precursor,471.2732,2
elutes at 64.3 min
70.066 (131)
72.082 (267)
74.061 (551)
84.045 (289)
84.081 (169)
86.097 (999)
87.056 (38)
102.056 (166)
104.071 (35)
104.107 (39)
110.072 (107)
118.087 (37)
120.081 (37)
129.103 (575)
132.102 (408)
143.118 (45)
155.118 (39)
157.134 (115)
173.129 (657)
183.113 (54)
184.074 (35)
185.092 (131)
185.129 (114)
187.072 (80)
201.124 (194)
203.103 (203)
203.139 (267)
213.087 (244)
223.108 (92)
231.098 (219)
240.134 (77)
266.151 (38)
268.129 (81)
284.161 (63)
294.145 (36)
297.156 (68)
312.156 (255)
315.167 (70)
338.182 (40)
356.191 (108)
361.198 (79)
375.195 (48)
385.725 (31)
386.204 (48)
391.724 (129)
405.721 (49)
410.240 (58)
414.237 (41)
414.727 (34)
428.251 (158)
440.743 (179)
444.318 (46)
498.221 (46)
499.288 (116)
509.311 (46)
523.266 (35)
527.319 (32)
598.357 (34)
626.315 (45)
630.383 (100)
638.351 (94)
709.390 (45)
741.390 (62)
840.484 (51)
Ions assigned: 132.102 -> y1+; 203.139 -> y2+; 499.288 -> y5+; 840.484 -> y8+; 231.098 -> b2+; 185.129 -> y2-H2O+; 213.087 -> b2-H2O+; 312.156 -> b3-H2O+; 74.061 -> a1+; 203.103 -> a2+; 240.134 -> internal-APA; 297.156 -> internal-QAP; 410.240 -> internal-LQAP; 70.066 -> imm(P); 72.082 -> imm(V); 84.045 -> imm(E-H2O); 86.097 -> imm(L/I); 102.056 -> imm(E)
Possible identities:
1. TEVLQAPAI	likely, 80%
2. another sequence or form	long shot, 20%
Observed mass: 940.532 Da

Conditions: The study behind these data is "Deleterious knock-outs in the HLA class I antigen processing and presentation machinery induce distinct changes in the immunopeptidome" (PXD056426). This sample is of Homo sapiens origin. Conditions of this sample: strain: HAP1; material: cultured cells; extract: HLA class I immunopeptides (W6/32 immunoprecipitation). Prep note: protease digestion skipped. Spectra were acquired by HCD fragmentation; the instrument was Q Exactive HF.